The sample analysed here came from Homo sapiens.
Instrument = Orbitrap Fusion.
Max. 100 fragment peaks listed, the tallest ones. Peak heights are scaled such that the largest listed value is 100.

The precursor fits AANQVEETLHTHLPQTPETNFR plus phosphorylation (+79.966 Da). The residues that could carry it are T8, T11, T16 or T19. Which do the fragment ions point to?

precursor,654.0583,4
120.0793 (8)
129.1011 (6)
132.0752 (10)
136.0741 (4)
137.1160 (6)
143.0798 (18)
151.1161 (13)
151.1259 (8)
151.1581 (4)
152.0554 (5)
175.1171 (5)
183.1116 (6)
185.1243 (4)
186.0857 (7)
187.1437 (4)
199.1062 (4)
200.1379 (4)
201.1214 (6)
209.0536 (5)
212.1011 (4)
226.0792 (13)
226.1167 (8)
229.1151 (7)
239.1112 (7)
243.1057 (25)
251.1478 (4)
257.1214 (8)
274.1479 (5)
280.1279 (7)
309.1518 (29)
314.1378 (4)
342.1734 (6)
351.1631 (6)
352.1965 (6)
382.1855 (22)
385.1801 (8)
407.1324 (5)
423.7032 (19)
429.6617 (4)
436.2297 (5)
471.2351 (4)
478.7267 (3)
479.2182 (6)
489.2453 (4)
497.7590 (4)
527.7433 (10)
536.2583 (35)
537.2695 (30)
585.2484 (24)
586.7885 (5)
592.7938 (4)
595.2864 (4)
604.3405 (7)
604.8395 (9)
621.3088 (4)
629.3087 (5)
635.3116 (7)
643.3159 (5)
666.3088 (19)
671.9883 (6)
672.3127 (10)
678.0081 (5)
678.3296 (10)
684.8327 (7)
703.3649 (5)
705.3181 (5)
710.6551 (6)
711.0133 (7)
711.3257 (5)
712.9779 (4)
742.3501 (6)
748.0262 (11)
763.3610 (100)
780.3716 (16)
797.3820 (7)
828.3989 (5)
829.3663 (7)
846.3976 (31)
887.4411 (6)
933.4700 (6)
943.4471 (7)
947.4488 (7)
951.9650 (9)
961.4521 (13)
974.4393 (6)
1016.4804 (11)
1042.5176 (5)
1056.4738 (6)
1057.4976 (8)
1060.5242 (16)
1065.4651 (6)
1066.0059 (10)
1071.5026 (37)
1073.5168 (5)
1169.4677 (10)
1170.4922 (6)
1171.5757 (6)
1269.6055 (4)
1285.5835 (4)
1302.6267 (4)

Localization to T16 is in line with y6 2+ at 382.1855, y4 at 537.2695 and y6 at 763.3610; localization to T19 is not. The modification must be on T16, not on T11, to fit y9 2+ at 585.2484 and y9 at 1169.4677. ion(s): y9 2+ at 585.2484, y13 2+ at 829.3663 and y9 at 1169.4677 | fits: T16 | does not fit: T8. The location is T16: AANQVEETLHTHLPQT[Phospho]PETNFR.

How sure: 99%
Fragment annotation: imm(F) = 120.0793, b2 = 143.0798, y1 = 175.1171, internal AN = 186.0857, internal VE-CO = 201.1214, internal PQ = 226.1167, internal VE = 229.1151, b3-H2O = 239.1112, internal NQ = 243.1057, internal LH = 251.1478, b3 = 257.1214, internal ANQ = 314.1378, internal NQV = 342.1734, internal TLH = 352.1965, y6 2+ = 382.1855, b4 = 385.1801, internal PQT[Phospho] = 407.1324, y7-H3PO4 2+ = 423.7032, y3 = 436.2297, internal LHTH = 489.2453, y9-H3PO4 2+ = 536.2583, y4 = 537.2695, y9 2+ = 585.2484, y10-H3PO4 2+ = 592.7938, b6-H2O = 595.2864, y5 = 666.3088, y17 3+ = 710.6551, y6 = 763.3610, y13-H3PO4 2+ = 780.3716, y13 2+ = 829.3663, y7-H3PO4 = 846.3976, y15-H3PO4 2+ = 887.4411, y16-H3PO4 2+ = 951.9650, b17 2+ = 974.4393, y17-H3PO4 2+ = 1016.4804, y17-H2O 2+ = 1056.4738, y17 2+ = 1065.4651, y18-H3PO4 2+ = 1066.0059, y9-H3PO4 = 1071.5026, y9 = 1169.4677, y19-NH3 2+ = 1170.4922